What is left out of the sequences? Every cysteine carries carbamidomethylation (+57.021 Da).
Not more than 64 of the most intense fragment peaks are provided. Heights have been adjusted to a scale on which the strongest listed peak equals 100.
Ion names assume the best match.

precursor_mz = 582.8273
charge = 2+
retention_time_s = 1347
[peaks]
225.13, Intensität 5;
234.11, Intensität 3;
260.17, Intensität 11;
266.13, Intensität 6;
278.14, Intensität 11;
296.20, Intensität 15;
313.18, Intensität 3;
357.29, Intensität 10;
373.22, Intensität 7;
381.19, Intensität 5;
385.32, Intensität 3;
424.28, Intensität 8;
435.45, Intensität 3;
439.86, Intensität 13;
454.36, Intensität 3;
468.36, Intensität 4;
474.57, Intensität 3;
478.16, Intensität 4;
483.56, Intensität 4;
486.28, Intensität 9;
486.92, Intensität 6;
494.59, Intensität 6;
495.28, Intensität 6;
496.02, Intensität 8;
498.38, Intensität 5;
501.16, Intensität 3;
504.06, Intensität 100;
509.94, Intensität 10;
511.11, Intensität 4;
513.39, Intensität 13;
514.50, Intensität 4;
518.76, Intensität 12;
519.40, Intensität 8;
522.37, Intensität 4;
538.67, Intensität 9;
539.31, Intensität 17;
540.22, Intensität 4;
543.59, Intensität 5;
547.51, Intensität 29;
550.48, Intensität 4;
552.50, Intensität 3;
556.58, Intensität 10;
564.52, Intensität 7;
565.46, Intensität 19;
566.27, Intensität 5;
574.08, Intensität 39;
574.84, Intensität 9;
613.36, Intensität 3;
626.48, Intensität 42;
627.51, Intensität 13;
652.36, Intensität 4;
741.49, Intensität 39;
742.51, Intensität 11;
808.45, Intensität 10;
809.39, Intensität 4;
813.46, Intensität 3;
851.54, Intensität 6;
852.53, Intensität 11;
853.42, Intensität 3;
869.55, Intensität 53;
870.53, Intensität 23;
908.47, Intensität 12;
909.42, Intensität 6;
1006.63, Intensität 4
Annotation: 260.17 is y2, 278.14 is b3-H2O, 296.20 is b3, 357.29 is y3, 424.28 is b4, 435.45 is y7++, 504.06 is y8++, 509.94 is b9++, 513.39 is y4, 514.50 is y4 isotope, 539.31 is b5, 540.22 is b5 isotope, 547.51 is y9++, 574.08 is prec-H2O++, 626.48 is y5, 627.51 is y5 isotope, 652.36 is b6, 741.49 is y6, 742.51 is y6 isotope, 808.45 is b7, 809.39 is b7 isotope, 851.54 is y7-H2O, 852.53 is y7-NH3, 853.42 is y7-NH3 isotope, 869.55 is y7, 870.53 is y7 isotope, 1006.63 is y8
Top hit: ASHQDIRPLK
Estimated probability: 99%
Runners-up: none
PTMs: none
Precursor error: -0.9 ppm
Bond coverage: 9 of 9
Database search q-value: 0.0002
Neutral mass: 1163.640 Da
Order not fixed by the main ion series: none

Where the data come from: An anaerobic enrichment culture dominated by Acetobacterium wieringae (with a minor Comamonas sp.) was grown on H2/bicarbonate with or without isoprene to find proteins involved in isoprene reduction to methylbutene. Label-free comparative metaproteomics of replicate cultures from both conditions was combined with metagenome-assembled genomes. Recorded for this sample: organism: enrichment culture (Acetobacterium wieringae and Comamonas sp.); material: cells; medium: H2/bicarbonate minimal medium; treatment: isoprene; time: 10 days. For digestion, trypsin was used. Fragment spectra were generated by HCD and measured on Orbitrap Fusion Lumos. Expect fragment mass errors of up to 0.5 m/z.